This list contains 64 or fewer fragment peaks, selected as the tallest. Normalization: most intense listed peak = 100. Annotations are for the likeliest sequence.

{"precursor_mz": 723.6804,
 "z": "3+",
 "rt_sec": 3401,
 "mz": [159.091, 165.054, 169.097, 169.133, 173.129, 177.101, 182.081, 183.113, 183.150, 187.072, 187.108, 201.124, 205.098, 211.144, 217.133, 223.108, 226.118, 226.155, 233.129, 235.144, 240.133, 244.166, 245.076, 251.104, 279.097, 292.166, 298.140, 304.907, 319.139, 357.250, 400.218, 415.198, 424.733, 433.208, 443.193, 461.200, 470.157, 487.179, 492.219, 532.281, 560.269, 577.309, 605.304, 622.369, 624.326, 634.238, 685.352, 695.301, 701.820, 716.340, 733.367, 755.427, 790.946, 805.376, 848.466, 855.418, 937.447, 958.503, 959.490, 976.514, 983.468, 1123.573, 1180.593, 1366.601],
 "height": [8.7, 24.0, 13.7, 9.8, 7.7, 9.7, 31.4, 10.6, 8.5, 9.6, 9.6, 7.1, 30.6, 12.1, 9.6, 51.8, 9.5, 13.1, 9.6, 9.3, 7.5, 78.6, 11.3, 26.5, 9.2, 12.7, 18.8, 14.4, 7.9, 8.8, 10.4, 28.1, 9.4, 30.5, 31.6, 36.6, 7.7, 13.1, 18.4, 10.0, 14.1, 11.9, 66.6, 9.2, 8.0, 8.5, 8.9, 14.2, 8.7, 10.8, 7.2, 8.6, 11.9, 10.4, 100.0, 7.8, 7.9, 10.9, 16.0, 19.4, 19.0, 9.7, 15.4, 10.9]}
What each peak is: 244.166 y2 +PK, 357.250 y3 +I, 622.369 y6 +GAH, 848.466 y8 +PE, 424.733 y8++, 976.514 y9 +Q, 1123.573 y10 +F, 1180.593 y11 +G, 805.376 y15++, 298.140 b3 +[-17.0265]-QVS, 461.200 b4 +Y, 560.269 b5 +V, 226.155 y2-H2O, 958.503 y9-H2O, 959.490 y9-NH3, 443.193 b4-H2O, 183.113 a2, 433.208 a4, 319.139 internal-NGF, 492.219 internal-PEGAH, 605.304 internal-PEGAHI
Suggested sequence: [-17.0265]-QVSYVADENGFQPEGAHIPK
Confidence: firm
PTMs: cyclisation to pyroglutamate on the N-terminus | Formula: C97H141N25O32 | Theoretical neutral mass: 2168.0174 Da | Precursor mass error: +0.9 ppm | Intensity explained: 49% | Bonds covered: 10 of 19 | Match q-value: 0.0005 | Protein match: Uncharacterized protein (HERILL_LOCUS6160, A0A7R8UMF6) | Residues: 85-104 | Protein's organism: Hermetia illucens | Precursor neutral mass: 2168.019 Da | Residues whose order the peaks leave open: Q1-S3, A6-N9, P13-E14, G15-H17, P19-K20

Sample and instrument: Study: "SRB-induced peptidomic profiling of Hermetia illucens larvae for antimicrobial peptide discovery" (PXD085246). Derived from Hermetia illucens. Sample conditions: material: whole larvae; time: fifth-instar larvae, 24 h after challenge; treatment: untreated control; extract: 8 M urea lysate, ultrafiltration filtrate (peptides). There was no protease digestion in this experiment. Instrument and fragmentation method: Q Exactive HF-X, HCD.